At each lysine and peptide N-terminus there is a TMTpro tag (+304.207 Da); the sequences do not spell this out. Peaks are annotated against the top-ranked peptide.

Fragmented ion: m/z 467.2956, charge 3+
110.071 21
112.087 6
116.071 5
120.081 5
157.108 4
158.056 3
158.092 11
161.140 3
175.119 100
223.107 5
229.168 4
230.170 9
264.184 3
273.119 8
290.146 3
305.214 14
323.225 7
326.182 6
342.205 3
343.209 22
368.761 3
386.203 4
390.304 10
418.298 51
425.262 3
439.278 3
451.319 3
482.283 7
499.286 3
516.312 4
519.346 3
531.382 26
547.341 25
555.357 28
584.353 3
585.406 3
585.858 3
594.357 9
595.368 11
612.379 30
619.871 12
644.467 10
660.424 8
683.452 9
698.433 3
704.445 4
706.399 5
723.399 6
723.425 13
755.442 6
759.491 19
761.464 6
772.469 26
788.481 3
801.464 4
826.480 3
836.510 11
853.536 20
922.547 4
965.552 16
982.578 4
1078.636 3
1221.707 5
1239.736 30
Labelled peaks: immonium R-NH3 (112.087); y1-H2O (157.108); y1-NH3 (158.092); y1 (175.119); intact tag (305.214); y3-NH3 (326.182); y3 (343.209); a1 (390.304); b1 (418.298); y4-NH3 (482.283); a2 (519.346); b2 (547.341); y5-NH3 (595.368); b3 (660.424); y6-NH3 (723.425); b4 (788.481); y7-NH3 (836.510); y7 (853.536); y8-NH3 (965.552); y8 (982.578)
Peptide: LELQLRPAR
Confidence in the match: 0.99
Other contenders: none close
PTMs: only the fixed ones | Bonds covered: 6 of 8 | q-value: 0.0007

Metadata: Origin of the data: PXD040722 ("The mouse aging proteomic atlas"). The sample comes from Mus musculus. Cleavage enzyme: trypsin. Instrument of acquisition: Orbitrap Fusion Lumos.